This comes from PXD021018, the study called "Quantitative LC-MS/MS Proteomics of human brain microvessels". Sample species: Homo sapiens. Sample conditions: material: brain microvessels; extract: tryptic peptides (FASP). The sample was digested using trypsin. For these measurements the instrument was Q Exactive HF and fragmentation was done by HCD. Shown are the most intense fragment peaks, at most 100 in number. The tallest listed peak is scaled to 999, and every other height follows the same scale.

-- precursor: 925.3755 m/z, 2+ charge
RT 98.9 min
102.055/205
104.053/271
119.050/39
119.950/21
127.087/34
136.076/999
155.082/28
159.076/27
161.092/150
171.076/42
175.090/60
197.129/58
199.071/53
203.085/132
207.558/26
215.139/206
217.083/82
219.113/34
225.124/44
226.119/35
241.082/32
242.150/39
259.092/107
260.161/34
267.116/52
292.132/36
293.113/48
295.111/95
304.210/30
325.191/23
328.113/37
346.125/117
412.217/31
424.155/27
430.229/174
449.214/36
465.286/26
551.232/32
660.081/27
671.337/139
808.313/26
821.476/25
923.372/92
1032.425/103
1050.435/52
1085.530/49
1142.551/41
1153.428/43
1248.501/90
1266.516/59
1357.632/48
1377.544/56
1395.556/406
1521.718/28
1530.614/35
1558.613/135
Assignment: ELDDYREESEEYMAA (probable)
Modifications: none
Monoisotopic mass: 1848.7360 Da
Share of listed intensity explained: 74%
Protein's organism: Homo sapiens
Precursor neutral mass: 1848.736 Da
Specificity: one end was not made by the enzyme
Identified fragments: a1 102.055, M immonium 104.053, Y immonium 136.076, y2 161.092, internal MA-CO 175.090, internal ES-H2O 199.071, internal MA 203.085, a2 215.139, internal ES 217.083, b2-H2O 225.124, internal EE-H2O 241.082, internal EE 259.092, internal YM-CO 267.116, y3 292.132, internal EY 293.113, internal YM 295.111, internal EES-H2O 328.113, internal EES 346.125, internal EYM 424.155, internal YRE 449.214, b8-H2O 1032.425, b8 1050.435, b10-H2O 1248.501, b10 1266.516, b11 1395.556, a12 1530.614, b12 1558.613